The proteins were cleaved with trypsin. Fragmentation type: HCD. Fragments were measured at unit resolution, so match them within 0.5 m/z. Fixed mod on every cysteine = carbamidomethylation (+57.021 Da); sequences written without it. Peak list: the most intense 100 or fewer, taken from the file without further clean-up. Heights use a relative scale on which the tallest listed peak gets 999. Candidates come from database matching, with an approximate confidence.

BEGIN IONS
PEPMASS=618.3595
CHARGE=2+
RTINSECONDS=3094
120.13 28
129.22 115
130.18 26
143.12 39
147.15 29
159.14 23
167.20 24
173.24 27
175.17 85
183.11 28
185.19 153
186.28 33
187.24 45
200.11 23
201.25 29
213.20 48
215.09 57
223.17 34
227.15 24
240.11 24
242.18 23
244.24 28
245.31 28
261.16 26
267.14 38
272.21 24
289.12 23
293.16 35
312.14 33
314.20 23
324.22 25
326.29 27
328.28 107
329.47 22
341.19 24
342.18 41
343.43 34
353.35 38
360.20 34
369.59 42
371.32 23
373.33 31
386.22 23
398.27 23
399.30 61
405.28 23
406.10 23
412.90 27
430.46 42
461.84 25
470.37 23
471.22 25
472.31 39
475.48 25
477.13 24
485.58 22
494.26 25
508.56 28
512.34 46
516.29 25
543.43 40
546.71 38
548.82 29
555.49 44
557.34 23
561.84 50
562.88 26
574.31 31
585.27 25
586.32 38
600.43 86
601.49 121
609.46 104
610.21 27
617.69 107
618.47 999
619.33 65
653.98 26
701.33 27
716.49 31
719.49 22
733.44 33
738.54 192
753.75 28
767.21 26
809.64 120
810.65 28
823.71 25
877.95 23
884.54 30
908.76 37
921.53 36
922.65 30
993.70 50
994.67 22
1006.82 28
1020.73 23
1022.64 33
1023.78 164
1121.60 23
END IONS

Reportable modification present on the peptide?
Negative.

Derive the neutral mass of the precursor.
Mass (neutral) 1234.704 Da, computed as (m/z − 1.00728) × 2.

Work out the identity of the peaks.
175.17  y1
373.33  y3
472.31  y4
601.49  y5
738.54  y6
809.64  y7
405.28  y7++
908.76  y8
1023.78  y9
512.34  y9++
213.20  b2
328.28  b3
185.19  a2
609.46  prec-H2O++
810.65  y7 13C

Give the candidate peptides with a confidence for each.
LVDVAHEVVVR (confidence 99%)

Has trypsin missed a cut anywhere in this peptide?
No.

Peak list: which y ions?
y1, y3, y4, y5, y6, y7, y8 and y9.

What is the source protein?
DNA-directed RNA polymerase subunit beta' (rpoC, Q9RVW0), residues 1116 to 1126.

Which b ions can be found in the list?
b2 and b3.